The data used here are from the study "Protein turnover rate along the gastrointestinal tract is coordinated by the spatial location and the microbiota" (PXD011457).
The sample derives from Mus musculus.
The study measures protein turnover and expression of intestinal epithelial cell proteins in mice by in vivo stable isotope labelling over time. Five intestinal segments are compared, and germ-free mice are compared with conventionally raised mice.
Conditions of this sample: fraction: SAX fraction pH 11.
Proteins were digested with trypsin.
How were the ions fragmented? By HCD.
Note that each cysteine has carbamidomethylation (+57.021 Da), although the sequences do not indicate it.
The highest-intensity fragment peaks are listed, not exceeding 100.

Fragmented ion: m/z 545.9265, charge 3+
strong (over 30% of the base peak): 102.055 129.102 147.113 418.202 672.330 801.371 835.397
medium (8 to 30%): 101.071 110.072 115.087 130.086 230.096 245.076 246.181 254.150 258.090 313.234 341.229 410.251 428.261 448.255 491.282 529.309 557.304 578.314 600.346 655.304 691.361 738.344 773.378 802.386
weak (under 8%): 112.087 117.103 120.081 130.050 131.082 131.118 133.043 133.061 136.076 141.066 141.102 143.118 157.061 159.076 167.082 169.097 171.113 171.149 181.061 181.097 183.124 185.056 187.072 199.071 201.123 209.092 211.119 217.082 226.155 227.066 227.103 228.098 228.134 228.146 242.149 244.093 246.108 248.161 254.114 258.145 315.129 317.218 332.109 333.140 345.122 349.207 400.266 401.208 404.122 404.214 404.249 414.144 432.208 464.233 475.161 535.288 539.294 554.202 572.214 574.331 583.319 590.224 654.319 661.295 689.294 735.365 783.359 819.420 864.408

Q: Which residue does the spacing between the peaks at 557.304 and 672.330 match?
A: Difference 115.026, in line with aspartate (D) (residue mass 115.027).

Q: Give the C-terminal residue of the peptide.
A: The residue is lysine (K).

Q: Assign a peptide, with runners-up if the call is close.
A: RALSEDEPCSSSAVK
P(correct): 99%

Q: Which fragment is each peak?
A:
ion	m/z
immonium E	102.055
immonium R-NH3	112.087
y1-H2O	129.102
y1-NH3	130.086
immonium C(cam)	133.043
int AV-CO	143.118
y1	147.113
int AV	171.113
int SE-H2O	199.071
int LS	201.123
int EP-H2O	209.092
b2-NH3	211.119
int SE	217.082
int ED-H2O	227.066
int EP	227.103
int SSA-H2O	228.098
b2	228.146
int PC-CO	230.096
int ED	245.076
int SSA	246.108
y2	246.181
int PC	258.090
int SAV	258.145
a3	313.234
y3	317.218
int SED	332.109
int SSSA	333.140
b3	341.229
int PCS	345.122
a4	400.266
y4	404.249
b4-H2O	410.251
y8^2+	418.202
b4	428.261
y5	491.282
a5	529.309
b5-H2O	539.294
b5	557.304
y6	578.314
int PCSSSA	590.224
b6-H2O	654.319
b6-NH3	655.304
b6	672.330
y7	738.344
a7	773.378
b7-H2O	783.359
b7	801.371
y8	835.397
Looks chimeric with: GTIQGGLDTTK, charge 2, m/z 545.79; its peaks: b2 159.076, y2 248.161, y3 349.207, y4 464.233, y7 691.361, y8 819.420